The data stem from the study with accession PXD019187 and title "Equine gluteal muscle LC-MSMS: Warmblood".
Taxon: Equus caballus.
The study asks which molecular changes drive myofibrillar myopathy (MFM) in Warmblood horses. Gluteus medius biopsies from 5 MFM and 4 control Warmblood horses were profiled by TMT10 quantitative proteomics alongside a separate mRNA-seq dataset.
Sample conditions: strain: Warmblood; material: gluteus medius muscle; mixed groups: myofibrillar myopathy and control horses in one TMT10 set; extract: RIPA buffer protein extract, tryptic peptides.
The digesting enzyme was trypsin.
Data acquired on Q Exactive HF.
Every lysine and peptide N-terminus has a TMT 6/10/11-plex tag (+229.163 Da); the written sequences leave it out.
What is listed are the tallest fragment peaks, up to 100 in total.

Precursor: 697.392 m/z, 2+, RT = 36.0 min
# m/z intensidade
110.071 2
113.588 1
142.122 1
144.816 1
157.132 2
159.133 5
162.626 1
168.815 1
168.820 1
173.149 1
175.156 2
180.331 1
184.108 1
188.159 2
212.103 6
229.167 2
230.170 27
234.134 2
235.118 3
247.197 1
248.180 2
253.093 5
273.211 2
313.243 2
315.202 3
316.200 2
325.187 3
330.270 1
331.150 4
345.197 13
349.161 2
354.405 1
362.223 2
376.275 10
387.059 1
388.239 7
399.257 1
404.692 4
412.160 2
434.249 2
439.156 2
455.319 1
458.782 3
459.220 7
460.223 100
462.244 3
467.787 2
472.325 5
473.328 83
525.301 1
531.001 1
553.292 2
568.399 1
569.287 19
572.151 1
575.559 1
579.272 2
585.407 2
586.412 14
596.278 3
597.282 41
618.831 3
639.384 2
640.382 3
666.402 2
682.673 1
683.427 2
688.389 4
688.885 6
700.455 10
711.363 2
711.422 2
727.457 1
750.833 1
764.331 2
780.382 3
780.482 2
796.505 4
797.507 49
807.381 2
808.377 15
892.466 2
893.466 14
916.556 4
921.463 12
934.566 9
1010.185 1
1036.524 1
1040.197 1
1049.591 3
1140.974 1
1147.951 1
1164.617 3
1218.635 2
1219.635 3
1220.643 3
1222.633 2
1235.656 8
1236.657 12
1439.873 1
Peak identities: b(2) 460.223, y(2) 473.328, y(5) 797.507, b(3) 597.282, tag ion 230.170, a(3) 569.287, b(5) 808.377, y(3) 586.412, a(6) 893.466, b(1) 345.197, b(6) 921.463, y(1) 376.275, y(4) 700.455, y(6) 934.566, int PN 212.103, p-17^2 688.885, int DH 253.093, b(5)^2 404.692, p-18^2 688.389, int PNL 325.187, a(5) 780.382, y(7) 1049.591, int HP 235.118, int HPNL 462.244, y(5)-17 780.482, y(6)^2 467.787, b(3)-18 579.272, immonium H 110.071, y(4)-17 683.427, int HPN 349.161, int PN-28 184.108, y(3)-18 568.399, y(2)-18 455.319, y(7)^2 525.301, y(5)^2 399.257
Candidate sequences:
1) DDHPNLPK - 99%
Modifications: only the fixed ones; Elemental formula: C56[13C]8H102N14[15N]2O18; Monoisotopic mass: 1392.7767 Da; Observed mass: 1392.769 Da; Order not fixed by the main ion series: none